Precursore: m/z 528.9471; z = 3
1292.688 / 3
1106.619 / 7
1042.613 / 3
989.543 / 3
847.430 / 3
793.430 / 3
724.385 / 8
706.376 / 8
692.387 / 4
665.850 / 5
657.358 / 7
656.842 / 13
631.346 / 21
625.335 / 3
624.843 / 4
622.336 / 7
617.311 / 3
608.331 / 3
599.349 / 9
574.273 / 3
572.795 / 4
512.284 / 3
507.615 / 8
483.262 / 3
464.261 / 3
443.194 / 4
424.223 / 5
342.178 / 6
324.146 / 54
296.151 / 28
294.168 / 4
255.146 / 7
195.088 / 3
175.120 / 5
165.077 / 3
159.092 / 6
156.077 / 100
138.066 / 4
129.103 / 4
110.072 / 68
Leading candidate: HWHRPVLM[+15.9949]AVSVH
Posterior probability: 0.99
Lower-ranked matches: -
Modified residues: oxidation on M8
Chemical formula: C72H109N23O16S
Intensity explained: 87%
From protein: Epithelial sodium channel subunit delta (SCNN1D, P51172)
Location: 274-286
Measured neutral mass: 1583.819 Da
Ion assignments: 110.07 imm(H) | 138.07 y1-H2O | 156.08 y1 | 159.09 imm(W) | 255.15 y2 | 294.17 HR internal | 296.15 a2 | 324.15 b2 | 342.18 y3 | 443.19 b3-H2O | 483.26 y12^3 | 507.62 prec-CH4SO^3 | 512.28 y5 | 572.80 b9^2 | 599.35 y11-CH4SO^2 | 617.31 b4 | 622.34 b10^2 | 631.35 y11^2 | 656.84 b11-H2O^2 | 665.85 b11^2 | 692.39 y12-CH4SO^2 | 706.38 b12-H2O^2 | 724.39 y12^2 | 1106.62 y10-H2O

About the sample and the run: Organism(s): Homo sapiens. Fragmentation was carried out by HCD.